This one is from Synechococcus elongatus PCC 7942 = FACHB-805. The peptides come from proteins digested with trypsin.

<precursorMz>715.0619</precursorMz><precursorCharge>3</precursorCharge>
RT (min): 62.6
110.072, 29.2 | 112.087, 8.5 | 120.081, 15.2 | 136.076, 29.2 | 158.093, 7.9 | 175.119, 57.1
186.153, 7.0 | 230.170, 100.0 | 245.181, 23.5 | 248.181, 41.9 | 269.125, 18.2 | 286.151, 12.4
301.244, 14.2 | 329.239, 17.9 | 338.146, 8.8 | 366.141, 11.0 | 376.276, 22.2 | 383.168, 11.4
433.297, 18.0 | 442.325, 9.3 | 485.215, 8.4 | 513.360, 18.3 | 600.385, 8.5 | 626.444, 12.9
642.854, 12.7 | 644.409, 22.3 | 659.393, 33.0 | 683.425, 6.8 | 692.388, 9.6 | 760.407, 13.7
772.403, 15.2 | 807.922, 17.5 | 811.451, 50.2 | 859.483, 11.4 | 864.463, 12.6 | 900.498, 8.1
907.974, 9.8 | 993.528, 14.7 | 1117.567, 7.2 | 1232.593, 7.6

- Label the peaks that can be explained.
  y1: 175.12
y5: 600.39
y6: 760.41
y7: 859.48
y9: 1117.57
y10: 1232.59
y15²⁺: 907.97
b1: 329.24
b2: 442.33
b3: 513.36
b4: 626.44
b9²⁺: 642.85
b10²⁺: 692.39
b11²⁺: 772.40
b12²⁺: 807.92
b13²⁺: 864.46
y1-NH3: 158.09
y2-NH3: 286.15
a1: 301.24
Imm-R-NH3: 112.09
intact tag: 230.17

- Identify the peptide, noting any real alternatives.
  1. [+229.1629]-VIAIERDEEVC[+57.0215]ALIQR	99%

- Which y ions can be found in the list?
  y1, y5, y6, y7, y9, y10 and y15.

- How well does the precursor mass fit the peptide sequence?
  Calculated m/z 715.0629 implies an error of -1.4 ppm.